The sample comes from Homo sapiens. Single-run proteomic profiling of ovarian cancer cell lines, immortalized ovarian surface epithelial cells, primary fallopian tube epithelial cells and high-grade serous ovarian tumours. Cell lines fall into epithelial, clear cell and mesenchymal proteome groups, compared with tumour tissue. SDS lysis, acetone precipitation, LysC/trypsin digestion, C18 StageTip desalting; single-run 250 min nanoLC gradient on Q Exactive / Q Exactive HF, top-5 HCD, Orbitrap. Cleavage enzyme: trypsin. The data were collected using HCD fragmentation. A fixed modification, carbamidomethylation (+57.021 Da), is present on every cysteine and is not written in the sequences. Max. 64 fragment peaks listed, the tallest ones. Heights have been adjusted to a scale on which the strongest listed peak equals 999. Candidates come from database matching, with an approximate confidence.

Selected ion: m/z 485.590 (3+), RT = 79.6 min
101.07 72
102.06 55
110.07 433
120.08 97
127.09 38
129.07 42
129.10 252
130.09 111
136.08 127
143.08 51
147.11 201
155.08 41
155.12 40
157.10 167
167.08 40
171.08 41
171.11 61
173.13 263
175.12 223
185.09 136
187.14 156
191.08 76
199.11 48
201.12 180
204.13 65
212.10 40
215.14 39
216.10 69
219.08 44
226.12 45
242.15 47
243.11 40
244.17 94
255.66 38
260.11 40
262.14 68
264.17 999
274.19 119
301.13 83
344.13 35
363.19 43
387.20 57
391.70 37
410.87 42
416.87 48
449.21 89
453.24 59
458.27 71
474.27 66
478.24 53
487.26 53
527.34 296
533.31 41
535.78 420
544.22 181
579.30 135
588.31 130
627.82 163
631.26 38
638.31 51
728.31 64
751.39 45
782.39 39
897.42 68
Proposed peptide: LSPSPTTEDPRVR [0.99]
Mods: none; Elemental formula: C61H103N19O22; Calculated monoisotopic mass: 1453.7525 Da; Matched intensity: 50%; Protein's organism: Homo sapiens; Measured neutral mass: 1453.748 Da; Stretches of unproven order: L1-S2, T6-D9, P10-R11
Peak labels:
101.07 72 n/a
102.06 55 imm(E)
110.07 433 n/a
120.08 97 n/a
127.09 38 n/a
129.07 42 n/a
129.10 252 n/a
130.09 111 n/a
136.08 127 n/a
143.08 51 n/a
147.11 201 n/a
155.08 41 n/a
155.12 40 n/a
157.10 167 int. SP-CO
167.08 40 int. SP-H2O
171.08 41 n/a
171.11 61 int. PT-CO
173.13 263 a2
175.12 223 y1
185.09 136 int. SP
187.14 156 n/a
191.08 76 n/a
199.11 48 int. PT
201.12 180 b2
204.13 65 n/a
212.10 40 n/a
215.14 39 n/a
216.10 69 n/a
219.08 44 n/a
226.12 45 n/a
242.15 47 n/a
243.11 40 n/a
244.17 94 n/a
255.66 38 y4-NH3(2+)
260.11 40 n/a
262.14 68 n/a
264.17 999 y4(2+)
274.19 119 y2
301.13 83 n/a
344.13 35 n/a
363.19 43 n/a
387.20 57 n/a
391.70 37 n/a
410.87 42 n/a
416.87 48 n/a
449.21 89 n/a
453.24 59 n/a
458.27 71 n/a
474.27 66 n/a
478.24 53 n/a
487.26 53 y8(2+)
527.34 296 y4
533.31 41 n/a
535.78 420 y9(2+)
544.22 181 int. PTTED
579.30 135 y10(2+)
588.31 130 n/a
627.82 163 y11(2+)
631.26 38 n/a
638.31 51 n/a
728.31 64 n/a
751.39 45 n/a
782.39 39 n/a
897.42 68 n/a